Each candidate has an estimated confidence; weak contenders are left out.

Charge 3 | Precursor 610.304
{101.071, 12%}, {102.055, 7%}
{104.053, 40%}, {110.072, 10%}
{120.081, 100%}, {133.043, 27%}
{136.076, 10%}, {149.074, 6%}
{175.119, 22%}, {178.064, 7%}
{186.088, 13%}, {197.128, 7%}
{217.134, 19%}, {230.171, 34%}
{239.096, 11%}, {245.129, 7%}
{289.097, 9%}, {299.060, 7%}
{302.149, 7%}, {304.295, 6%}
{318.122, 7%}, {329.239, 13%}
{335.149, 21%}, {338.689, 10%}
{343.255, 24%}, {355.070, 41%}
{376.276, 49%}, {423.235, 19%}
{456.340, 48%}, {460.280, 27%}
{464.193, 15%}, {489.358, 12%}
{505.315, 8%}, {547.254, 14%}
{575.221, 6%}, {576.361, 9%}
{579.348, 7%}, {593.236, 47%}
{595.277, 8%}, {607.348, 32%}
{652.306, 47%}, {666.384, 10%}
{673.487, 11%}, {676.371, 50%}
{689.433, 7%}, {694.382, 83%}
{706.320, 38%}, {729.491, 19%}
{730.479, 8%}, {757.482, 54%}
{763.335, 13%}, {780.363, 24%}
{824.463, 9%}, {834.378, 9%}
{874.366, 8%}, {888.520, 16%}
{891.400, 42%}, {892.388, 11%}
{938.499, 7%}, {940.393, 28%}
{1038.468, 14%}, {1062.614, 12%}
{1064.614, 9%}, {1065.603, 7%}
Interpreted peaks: Q immonium = 101.071; E immonium = 102.055; M immonium = 104.053; F immonium = 120.081; C(cam) immonium = 133.043; y1 = 175.119; internal GQ = 186.088; internal PF-CO = 217.134; tag ion = 230.171; internal PF = 245.129; internal PFG = 302.149; y2-NH3 = 318.122; b1 = 329.239; y2 = 335.149; b2 = 460.280; y3 = 464.193; y4-H2O = 575.221; a3 = 579.348; y4 = 593.236; b3 = 607.348; a4 = 666.384; b4-H2O = 676.371; b4 = 694.382; y5 = 706.320; y6 = 834.378; y7-NH3 = 874.366; y7 = 891.400; b6 = 938.499; y8 = 1038.468
Top hit: (+229.16)-VMFSPFGQIEEC(+57.02)R
Probability: 99%
Modified residues: a TMT 6/10/11-plex tag on the N-terminus and carbamidomethylation on C12
Formula: C78[13C]4H126N19[15N]O23S2
Share of listed intensity explained: 55%
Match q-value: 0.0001
Source protein: CUGBP Elav-like family member 2 (Celf2, Q792H5)
Organism: Rattus norvegicus
Neutral mass: 1827.890 Da

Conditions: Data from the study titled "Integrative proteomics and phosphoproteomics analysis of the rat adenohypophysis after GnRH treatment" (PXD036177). Species sampled: Rattus norvegicus. Conditions of this sample: material: adenohypophysis; multiplexed conditions: negative control and GnRH (gonadorelin) treated. The proteins underwent trypsin digestion. Fragmentation by HCD; spectra measured on Q Exactive HF.